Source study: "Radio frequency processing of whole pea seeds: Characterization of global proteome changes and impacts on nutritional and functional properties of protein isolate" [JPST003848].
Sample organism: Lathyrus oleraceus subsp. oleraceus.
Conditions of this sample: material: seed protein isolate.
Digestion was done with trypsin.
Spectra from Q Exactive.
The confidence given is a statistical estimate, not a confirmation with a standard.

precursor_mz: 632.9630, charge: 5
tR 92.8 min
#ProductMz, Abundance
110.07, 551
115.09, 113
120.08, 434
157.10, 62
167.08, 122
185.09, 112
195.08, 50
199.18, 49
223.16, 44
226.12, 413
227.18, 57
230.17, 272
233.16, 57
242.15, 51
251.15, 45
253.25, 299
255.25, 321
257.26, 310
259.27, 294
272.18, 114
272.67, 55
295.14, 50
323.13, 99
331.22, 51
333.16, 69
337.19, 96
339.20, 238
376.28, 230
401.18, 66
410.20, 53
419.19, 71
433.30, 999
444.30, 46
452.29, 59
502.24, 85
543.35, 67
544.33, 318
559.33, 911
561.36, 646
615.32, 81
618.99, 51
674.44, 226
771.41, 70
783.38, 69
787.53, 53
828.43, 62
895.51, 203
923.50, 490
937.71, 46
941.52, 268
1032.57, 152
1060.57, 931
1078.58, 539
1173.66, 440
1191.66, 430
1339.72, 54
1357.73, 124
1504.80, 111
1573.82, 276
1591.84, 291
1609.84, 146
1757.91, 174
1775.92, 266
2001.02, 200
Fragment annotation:
376.28  y1
433.30  y2
561.36  y3
674.44  y4
787.53  y5
331.22  b1
444.30  b2
559.33  b3
923.50  b7
1060.57  b8
1173.66  b9
1357.73  b11
1504.80  b12
1591.84  b13
1775.92  b15
2001.02  b17
543.35  y3-H2O
544.33  y3-NH3
272.67  y3-NH3++
1339.72  b11-H2O
1573.82  b13-H2O
1757.91  b15-H2O
895.51  a7
1032.57  a8
157.10  int(PS-CO)
167.08  int(PN(-nh3)-CO)
185.09  int(PS)
195.08  int(PN(-nh3))
199.18  int(LI-CO)
223.16  int(LH-CO)
226.12  int(PQ)
227.18  int(LI)
242.15  int(QL)
251.15  int(LH)
339.20  int(PQL)
410.20  int(PSPQ)
419.19  int(PSFS)
452.29  int(PQLI)
502.24  int(PN(-nh3)GLH)
615.32  int(PN(-nh3)GLHL)
110.07  immonium H
120.08  immonium F
230.17  tag ion
Candidate peptides:
1. (tmt)-TIDPN(-nh3)GLHLPSFSPSPQLIFIIQGK(tmt) | 0.70
Precursor neutral mass: 3159.779 Da